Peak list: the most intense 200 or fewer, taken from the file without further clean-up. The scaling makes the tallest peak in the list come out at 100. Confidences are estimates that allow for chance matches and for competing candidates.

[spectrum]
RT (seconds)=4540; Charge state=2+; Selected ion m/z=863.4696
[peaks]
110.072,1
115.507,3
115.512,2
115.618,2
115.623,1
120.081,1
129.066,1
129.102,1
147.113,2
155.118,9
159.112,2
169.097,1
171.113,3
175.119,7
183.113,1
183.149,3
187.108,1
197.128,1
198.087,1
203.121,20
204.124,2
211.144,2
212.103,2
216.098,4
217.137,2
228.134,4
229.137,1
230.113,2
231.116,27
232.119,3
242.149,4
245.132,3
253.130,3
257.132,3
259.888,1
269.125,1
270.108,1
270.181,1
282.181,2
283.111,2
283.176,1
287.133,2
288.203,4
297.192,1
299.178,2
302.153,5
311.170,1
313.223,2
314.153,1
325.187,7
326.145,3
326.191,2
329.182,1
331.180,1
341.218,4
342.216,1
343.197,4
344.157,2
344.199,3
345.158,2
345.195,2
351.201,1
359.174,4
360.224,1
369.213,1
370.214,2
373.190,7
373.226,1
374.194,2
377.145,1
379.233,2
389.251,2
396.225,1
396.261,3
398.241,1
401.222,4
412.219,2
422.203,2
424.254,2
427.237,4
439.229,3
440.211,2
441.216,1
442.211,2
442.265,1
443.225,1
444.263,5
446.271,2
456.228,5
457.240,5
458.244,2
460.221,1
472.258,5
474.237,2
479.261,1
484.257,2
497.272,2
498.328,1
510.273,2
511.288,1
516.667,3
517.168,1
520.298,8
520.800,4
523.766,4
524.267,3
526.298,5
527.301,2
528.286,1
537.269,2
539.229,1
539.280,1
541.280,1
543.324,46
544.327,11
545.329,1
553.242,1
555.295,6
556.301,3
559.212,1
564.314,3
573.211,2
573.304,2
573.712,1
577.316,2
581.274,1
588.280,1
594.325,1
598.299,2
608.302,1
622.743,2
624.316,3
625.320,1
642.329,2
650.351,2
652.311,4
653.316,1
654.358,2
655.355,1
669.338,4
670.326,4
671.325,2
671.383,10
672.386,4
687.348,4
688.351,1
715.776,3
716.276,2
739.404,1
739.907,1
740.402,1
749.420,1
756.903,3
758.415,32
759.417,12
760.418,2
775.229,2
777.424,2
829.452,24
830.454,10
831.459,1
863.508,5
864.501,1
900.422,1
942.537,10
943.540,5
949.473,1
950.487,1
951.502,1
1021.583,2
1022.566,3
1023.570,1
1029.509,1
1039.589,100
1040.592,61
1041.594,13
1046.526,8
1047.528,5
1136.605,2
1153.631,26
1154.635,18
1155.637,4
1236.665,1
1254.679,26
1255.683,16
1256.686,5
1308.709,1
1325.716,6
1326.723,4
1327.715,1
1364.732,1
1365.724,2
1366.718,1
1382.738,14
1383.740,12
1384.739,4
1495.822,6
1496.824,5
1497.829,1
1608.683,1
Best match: VMLGATNPLASQPGTIR (confident, 99%)
PTMs: none; Molecular formula: C74H128N22O23S; Monoisotopic mass: 1724.9243 Da; Mass error: +0.2 ppm; Intensity explained: 77%; Bonds covered: 15 of 16; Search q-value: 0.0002; From protein: Nucleoside diphosphate kinase (A0A0F7SRV1); Stretches of unproven order: V1-M2
Marked peaks: int GA (129.066); int LG (171.113); y1 (175.119); int PL-CO (183.149); int TN-H2O (198.087); a2 (203.121); a2 13C (204.124); int PL (211.144); int NP (212.103); int TN (216.098); int ML-CO (217.137); int GAT (230.113); b2 (231.116); b2 13C (232.119); int LGA (242.149); int ML (245.132); int ATN-H2O (269.125); int PLA (282.181); int ATN (287.133); y2 (288.203); int MLG (302.153); int NPL (325.187); int NPL 13C (326.191); int LGAT (343.197); int GATN (344.157); int PLAS (369.213); int MLGA (373.190); a4 (373.226); int MLGA 13C (374.194); y3 (389.251); int NPLA (396.225); b4 (401.222); a5 (444.263); y4 (446.271); b5 (472.258); int PLASQ (497.272); y10-H2O 2+ (511.288); y10 2+ (520.298); y10 2+ 13C (520.800); y5-NH3 (526.298); y5-NH3 13C (527.301); y5 (543.324); y5 13C (544.327); y5 13C2 (545.329); b6-H2O (555.295); b6-H2O 13C (556.301); b6 (573.304); y11 2+ (577.316); int PLASQP (594.325); y6-NH3 (654.358); b7-H2O (669.338); b7-NH3 (670.326); b7-NH3 13C (671.325); y6 (671.383); y6 13C (672.386); b7 (687.348); b7 13C (688.351); y15-H2O 2+ (739.404); y15-NH3 2+ (739.907); y7-H2O (740.402); y7 (758.415); y7 13C (759.417); y7 13C2 (760.418); y8 (829.452); y8 13C (830.454); y8 13C2 (831.459); y9 (942.537); y9 13C (943.540); y10-H2O (1021.583); y10-NH3 (1022.566); y10-NH3 13C (1023.570); y10 (1039.589); y10 13C (1040.592); y10 13C2 (1041.594); y11-NH3 (1136.605); y11 (1153.631); y11 13C (1154.635); y11 13C2 (1155.637); y12-H2O (1236.665); y12 (1254.679); y12 13C (1255.683); y12 13C2 (1256.686); y13 (1325.716); y13 13C (1326.723); y13 13C2 (1327.715); y14-H2O (1364.732); y14-H2O 13C (1365.724); y14-H2O 13C2 (1366.718); y14 (1382.738); y14 13C (1383.740); y14 13C2 (1384.739); y15 (1495.822); y15 13C (1496.824); y15 13C2 (1497.829)

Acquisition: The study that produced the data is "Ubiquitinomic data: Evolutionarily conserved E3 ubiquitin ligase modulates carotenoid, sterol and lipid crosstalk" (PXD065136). Material from Phaffia rhodozyma was analysed. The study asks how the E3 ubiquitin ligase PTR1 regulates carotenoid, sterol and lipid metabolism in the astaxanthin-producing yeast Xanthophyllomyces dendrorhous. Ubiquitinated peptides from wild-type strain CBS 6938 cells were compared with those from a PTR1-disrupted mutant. Recorded for this sample: strain: CBS 6938; material: cells; time: 12 h culture; extract: K-ε-GG ubiquitin remnant peptide enrichment. The digest was prepared with trypsin. Setup: Q Exactive HF-X, HCD.